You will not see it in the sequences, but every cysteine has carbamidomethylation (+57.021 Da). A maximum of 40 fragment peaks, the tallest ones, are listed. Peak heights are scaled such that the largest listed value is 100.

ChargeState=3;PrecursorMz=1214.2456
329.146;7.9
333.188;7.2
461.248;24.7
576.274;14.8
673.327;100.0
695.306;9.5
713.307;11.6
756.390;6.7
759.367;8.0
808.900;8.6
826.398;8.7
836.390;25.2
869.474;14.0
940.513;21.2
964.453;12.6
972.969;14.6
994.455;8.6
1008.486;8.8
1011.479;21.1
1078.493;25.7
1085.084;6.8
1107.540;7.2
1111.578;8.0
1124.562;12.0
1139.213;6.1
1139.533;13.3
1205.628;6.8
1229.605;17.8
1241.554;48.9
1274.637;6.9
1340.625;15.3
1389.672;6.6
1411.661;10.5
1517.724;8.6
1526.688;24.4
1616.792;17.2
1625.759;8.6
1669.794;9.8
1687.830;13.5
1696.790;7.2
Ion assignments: y13 = 1625.76 | y14 +A = 1696.79 | b5 = 576.27 | b18 2+ = 972.97 | b19 2+ +A = 1008.49 | y22-NH3 2+ = 1241.55
Leading candidate: (+26.02)-SVFDTIVPRTSSSGQNLEAM(+15.99)VADICRNPENYK (30%)

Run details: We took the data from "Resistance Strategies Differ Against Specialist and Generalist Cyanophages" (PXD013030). The sample: organism: Synechococcus; treatment: cyanophage infection. Digestion: trypsin. Instrument: Q Exactive (fragmentation by HCD).